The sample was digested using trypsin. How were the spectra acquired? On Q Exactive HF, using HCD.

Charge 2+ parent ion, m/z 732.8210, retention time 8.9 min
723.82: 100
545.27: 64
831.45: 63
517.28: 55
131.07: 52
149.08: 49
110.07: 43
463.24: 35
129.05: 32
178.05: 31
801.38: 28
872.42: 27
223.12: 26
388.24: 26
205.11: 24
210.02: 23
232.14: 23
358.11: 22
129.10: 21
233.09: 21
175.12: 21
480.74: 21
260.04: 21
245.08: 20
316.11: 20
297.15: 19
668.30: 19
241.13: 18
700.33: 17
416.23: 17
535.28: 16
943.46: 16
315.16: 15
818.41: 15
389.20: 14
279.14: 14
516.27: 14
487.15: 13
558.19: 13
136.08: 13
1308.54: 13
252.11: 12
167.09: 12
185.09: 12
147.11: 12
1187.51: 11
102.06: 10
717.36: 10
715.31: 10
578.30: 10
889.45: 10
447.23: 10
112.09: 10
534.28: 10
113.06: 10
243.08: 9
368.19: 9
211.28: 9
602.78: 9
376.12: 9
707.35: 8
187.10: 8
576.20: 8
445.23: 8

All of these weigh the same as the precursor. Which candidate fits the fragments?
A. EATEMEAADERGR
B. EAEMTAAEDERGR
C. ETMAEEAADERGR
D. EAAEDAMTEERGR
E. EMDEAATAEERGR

EMDEAATAEERGR, option E.

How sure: confident
Assigned peaks:
  102.06 a1
  112.09 immonium R-NH3
  175.12 y1
  232.14 y2
  233.09 a2
  243.08 b2-H2O
  245.08 int. DE
  315.16 int. AATA
  316.11 int. DEA
  358.11 b3-H2O
  376.12 b3
  388.24 y3
  445.23 y8²⁺
  480.74 y9²⁺
  487.15 b4-H2O
  517.28 y4
  545.27 y10²⁺
  558.19 b5-H2O
  576.20 b5
  602.78 y11²⁺
  668.30 y12²⁺
  700.33 y6-NH3
  717.36 y6
  723.82 prec-H2O²⁺
  801.38 y7-NH3
  818.41 y7
  872.42 y8-NH3
  889.45 y8
  943.46 y9-NH3
  1187.51 y11-NH3